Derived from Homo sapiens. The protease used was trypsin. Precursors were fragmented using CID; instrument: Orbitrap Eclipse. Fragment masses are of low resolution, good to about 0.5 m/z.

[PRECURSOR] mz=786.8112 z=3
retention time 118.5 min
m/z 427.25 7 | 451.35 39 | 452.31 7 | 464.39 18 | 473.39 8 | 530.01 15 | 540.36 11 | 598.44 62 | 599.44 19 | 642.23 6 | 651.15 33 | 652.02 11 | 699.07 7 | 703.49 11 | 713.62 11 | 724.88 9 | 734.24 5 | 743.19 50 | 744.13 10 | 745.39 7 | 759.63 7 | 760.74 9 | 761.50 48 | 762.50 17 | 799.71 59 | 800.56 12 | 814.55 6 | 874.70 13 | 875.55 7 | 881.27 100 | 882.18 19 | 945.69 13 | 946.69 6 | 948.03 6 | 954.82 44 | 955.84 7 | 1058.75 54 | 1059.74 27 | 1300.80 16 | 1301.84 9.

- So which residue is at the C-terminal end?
  Lysine, symbol K.

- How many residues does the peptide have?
  Residues: 15.

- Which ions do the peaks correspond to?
  451.35 y1 +K[+304.2071]; 598.44 y2 +F; 761.50 y3 +Y; 874.70 y4 +L; 1300.80 y8; 651.15 y8++; 745.39 b4; 945.69 b6 +SL; 473.39 b6++; 1058.75 b7 +I; 530.01 b7++; 743.19 b11++; 799.71 b12++ +L; 881.27 b13++ +Y; 954.82 b14++ +F; 814.55 b5-H2O; 734.24 b11-H2O++; 452.31 y1 isotope; 599.44 y2 isotope; 762.50 y3 isotope; 875.55 y4 isotope; 946.69 b6 isotope; 1059.74 b7 isotope; 1301.84 y8 isotope

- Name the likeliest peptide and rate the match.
  1) [+304.2071]-LDVLSLIPTDLLYFK[+304.2071] [near certain, 99%]

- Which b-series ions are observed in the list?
  b4, b6, b7, b11, b12, b13 and b14.

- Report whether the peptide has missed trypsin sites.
  None.

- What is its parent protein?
  Cyclic nucleotide-gated channel alpha-1 (CNGA1, P29973), residues 244 to 258.

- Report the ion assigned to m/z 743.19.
  m/z 743.19 corresponds to b11++, i.e. the first 11 residues (LDVLSLIPTDL), charge 2+.